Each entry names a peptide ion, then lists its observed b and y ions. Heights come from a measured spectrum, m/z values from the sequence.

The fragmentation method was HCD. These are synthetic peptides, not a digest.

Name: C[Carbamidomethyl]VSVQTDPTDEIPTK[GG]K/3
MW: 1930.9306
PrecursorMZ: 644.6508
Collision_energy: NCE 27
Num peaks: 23
147.113 70 y1
260.106 110 b2
294.179 100 y4++
347.138 50 b3
389.251 50 y2
446.207 40 b4
490.298 30 y3
571.806 220 y9++
574.265 80 b5
587.351 999 y4
629.320 20 y10++
700.435 100 y5
743.873 20 y12++
790.340 200 b7
829.478 70 y6
836.923 80 y14++
944.505 110 y7
988.440 20 b9
1045.552 60 y8
1103.467 40 b10
1142.605 140 y9
1232.510 100 b11
1257.632 20 y10

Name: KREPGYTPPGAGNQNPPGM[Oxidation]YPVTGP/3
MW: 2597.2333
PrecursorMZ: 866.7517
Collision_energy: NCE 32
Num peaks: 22
116.071 999 y1
173.092 879 y2
274.140 360 y3
285.203 20 b2
414.246 40 b3
416.719 20 b7++
465.246 30 b8++
470.261 120 y5
577.801 20 b11++
633.324 20 y6
663.333 20 b13++
727.363 30 b14++
731.383 80 b6
784.384 170 b15++
832.431 120 b7
832.911 50 b16++
909.948 30 b18++
929.484 30 b8
934.434 20 y9
983.465 110 b19++
1031.487 30 y10
1064.997 90 b20++

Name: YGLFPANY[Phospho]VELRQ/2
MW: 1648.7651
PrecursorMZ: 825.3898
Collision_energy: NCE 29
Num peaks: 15
221.092 100 b2
303.178 30 y2
334.176 370 b3
416.262 50 y3
481.245 40 b4
545.304 40 y4
585.271 689 y9++
644.373 40 y5
658.805 310 y10++
752.355 10 b12++
887.402 40 y6
1001.445 80 y7
1072.482 100 y8
1169.535 999 y9
1316.604 50 y10

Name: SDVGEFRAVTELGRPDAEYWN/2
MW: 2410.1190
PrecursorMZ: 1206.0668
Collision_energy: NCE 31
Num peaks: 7
759.389 91 b14++
865.429 999 b16++
962.471 182 y16++
965.469 182 b18++
1105.037 726 y19++
1140.040 91 b20++
1191.564 182 b11

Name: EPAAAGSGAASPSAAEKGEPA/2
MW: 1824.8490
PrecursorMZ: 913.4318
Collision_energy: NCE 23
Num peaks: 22
187.108 999 y2
369.177 53 b4
440.214 158 b5
501.267 105 y5
584.267 53 b7
630.309 53 y6
701.346 53 y7
712.326 105 b9
729.347 53 y17++
764.866 53 y18++
783.363 158 b10
820.382 789 b19++
870.395 158 b11
956.468 473 y10
1043.500 315 y11
1114.537 210 y12
1185.575 53 y13
1242.596 158 y14
1329.628 53 y15
1386.650 158 y16
1457.687 53 y17
1639.756 158 b19

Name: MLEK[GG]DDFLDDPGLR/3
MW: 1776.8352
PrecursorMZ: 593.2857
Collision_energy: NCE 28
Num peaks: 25
175.119 30 y1
221.642 100 y4++
245.132 180 b2
279.156 20 y5++
345.224 40 y3
374.174 30 b3
393.211 30 y7++
442.277 999 y4
497.221 40 b7++
553.763 10 b8++
557.304 180 y5
611.276 10 b9++
616.312 20 b4
672.331 639 y6
702.841 90 y11++
767.363 150 y12++
785.415 210 y7
823.905 140 y13++
846.366 60 b6
932.484 50 y8
993.435 210 b7
1047.510 30 y9
1106.519 20 b8
1162.537 50 y10
1336.573 10 b10

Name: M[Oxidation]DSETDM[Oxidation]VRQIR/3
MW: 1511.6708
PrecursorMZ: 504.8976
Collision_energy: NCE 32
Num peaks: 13
175.119 236 y1
263.070 333 b2
286.685 32 y4++
288.203 21 y2
336.219 64 y5++
350.102 64 b3
409.737 333 y6++
416.262 75 y3
467.250 419 y7++
517.774 741 y8++
582.296 548 y9++
625.812 999 y10++
683.325 494 y11++

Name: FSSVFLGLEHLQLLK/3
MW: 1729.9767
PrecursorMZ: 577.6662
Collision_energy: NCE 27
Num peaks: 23
147.113 80 y1
235.108 270 b2
260.197 50 y2
322.140 30 b3
373.281 40 y3
376.245 10 y6++
421.208 40 b4
440.766 20 y7++
497.308 20 y8++
501.340 40 y4
525.819 280 y9++
582.361 260 y10++
614.424 60 y5
655.895 759 y11++
705.429 230 y12++
748.945 999 y13++
751.482 100 y6
792.461 619 y14++
880.525 110 y7
993.609 40 y8
1050.631 300 y9
1163.715 80 y10
1310.783 40 y11